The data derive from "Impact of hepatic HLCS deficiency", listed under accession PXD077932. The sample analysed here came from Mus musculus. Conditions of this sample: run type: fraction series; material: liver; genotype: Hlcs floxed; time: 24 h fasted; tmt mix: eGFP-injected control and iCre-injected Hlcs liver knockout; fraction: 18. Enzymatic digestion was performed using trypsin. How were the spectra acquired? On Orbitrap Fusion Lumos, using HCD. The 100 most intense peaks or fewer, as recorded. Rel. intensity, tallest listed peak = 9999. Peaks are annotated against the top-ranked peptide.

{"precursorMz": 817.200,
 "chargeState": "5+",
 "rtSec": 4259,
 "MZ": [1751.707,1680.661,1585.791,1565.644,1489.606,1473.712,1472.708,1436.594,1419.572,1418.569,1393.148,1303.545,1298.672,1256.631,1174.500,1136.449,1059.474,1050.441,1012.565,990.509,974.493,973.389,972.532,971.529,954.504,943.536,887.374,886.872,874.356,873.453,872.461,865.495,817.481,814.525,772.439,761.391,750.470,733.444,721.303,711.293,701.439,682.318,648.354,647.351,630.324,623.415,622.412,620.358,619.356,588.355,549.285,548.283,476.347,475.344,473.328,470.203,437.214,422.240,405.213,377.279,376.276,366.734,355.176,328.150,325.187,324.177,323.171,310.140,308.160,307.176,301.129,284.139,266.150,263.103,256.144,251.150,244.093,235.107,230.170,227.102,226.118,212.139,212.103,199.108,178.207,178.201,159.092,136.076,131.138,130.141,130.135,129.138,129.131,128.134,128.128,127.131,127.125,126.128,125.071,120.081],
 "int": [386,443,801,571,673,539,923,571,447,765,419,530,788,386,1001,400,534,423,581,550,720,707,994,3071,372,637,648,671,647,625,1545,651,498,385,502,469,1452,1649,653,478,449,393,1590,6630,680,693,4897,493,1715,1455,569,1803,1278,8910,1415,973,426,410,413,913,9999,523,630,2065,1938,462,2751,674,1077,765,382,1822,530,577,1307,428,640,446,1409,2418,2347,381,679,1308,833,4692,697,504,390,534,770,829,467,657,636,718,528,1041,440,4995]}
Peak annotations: 376.276 -> y1 | 475.344 -> y2 | 622.412 -> y3 | 750.470 -> y4 | 865.495 -> y5 | 1012.565 -> y6 | 1256.631 -> y8 | 1472.708 -> y10 | 1585.791 -> y11 | 212.103 -> b2 | 325.187 -> b3 | 422.240 -> b4 | 647.351 -> b6 | 872.461 -> b8 | 971.529 -> b9 | 1298.672 -> b12 | 733.444 -> y4-NH3 | 307.176 -> b3-H2O | 308.160 -> b3-NH3 | 405.213 -> b4-NH3 | 630.324 -> b6-NH3 | 954.504 -> b9-NH3 | 619.356 -> a6 | 943.536 -> a9 | 199.108 -> int. TP | 226.118 -> int. PQ | 227.102 -> int. PE | 235.107 -> int. DF-CO | 244.093 -> int. DQ | 251.150 -> int. HL | 256.144 -> int. PW-CO | 263.103 -> int. DF | 284.139 -> int. PW | 301.129 -> int. YH | 310.140 -> int. PET-H2O | 323.171 -> int. PPQ | 328.150 -> int. PET | 355.176 -> int. PWA | 470.203 -> int. PWAD | 548.283 -> int. PPQPQ | 682.318 -> int. PETPWA | 120.081 -> imm. F | 136.076 -> imm. Y | 159.092 -> imm. W | 230.170 -> intact tag | 126.128 -> reporter | 127.125 -> reporter | 127.131 -> reporter | 128.128 -> reporter | 128.134 -> reporter | 129.131 -> reporter | 129.138 -> reporter | 130.135 -> reporter | 130.141 -> reporter | 131.138 -> reporter | 324.177 -> int. PPQ iso1 | 377.279 -> y1 iso1 | 476.347 -> y2 iso1 | 549.285 -> int. PPQPQ iso1 | 620.358 -> a6 iso1 | 623.415 -> y3 iso1 | 648.354 -> b6 iso1 | 972.532 -> b9 iso1 | 1473.712 -> y10 iso1
Leading candidate: NPLPPQPQVPETPWADEGGSVYHLTDEDFDQFVK[+229.1629] 90%
Modified residues: a TMT 6/10/11-plex tag on K34; Share of listed intensity explained: 78%; Bonds covered: 16 of 33; Species: Mus musculus; Measured neutral mass: 4080.964 Da; Stretches of unproven order: N1-P2, P5-Q6, P7-Q8, P10-T12, P13-H23, T25-D26, E27-D28